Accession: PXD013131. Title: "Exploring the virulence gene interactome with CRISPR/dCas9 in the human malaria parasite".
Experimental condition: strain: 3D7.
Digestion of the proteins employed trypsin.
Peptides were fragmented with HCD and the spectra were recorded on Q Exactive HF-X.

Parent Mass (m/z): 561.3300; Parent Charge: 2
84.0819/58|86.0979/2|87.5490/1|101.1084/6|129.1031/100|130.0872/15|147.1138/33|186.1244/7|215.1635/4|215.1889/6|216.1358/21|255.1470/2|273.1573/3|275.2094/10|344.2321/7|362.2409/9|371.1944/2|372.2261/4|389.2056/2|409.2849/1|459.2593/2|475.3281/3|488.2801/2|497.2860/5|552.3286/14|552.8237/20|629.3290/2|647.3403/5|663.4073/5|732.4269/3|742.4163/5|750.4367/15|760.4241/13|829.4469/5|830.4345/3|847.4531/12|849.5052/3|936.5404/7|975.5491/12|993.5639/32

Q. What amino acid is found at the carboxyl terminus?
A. Lysine, K.

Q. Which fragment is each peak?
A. 147.1138 y1; 275.2094 y2; 362.2409 y3; 475.3281 y4; 663.4073 y6; 750.4367 y7; 849.5052 y8; 936.5404 y9; 993.5639 y10; 497.2860 y10++; 186.1244 b2; 273.1573 b3; 372.2261 b4; 459.2593 b5; 647.3403 b7; 760.4241 b8; 847.4531 b9; 975.5491 b10; 488.2801 b10++; 129.1031 y1-H2O; 130.0872 y1-NH3; 344.2321 y3-H2O; 732.4269 y7-H2O; 255.1470 b3-H2O; 629.3290 b7-H2O; 742.4163 b8-H2O; 829.4469 b9-H2O; 830.4345 b9-NH3; 101.1084 a1; 552.3286 prec-H2O++; 552.8237 prec-NH3++; 216.1358 internal SK; 389.2056 internal SSTI; 84.0819 imm(K-NH3); 86.0979 imm(L/I)

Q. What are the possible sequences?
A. KGSVSSTISKK
Confidence in the match: high, 99%
Not ruled out: none in contention

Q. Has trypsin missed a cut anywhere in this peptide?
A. Yes, 2; the enzyme did not cut after K1 and K10.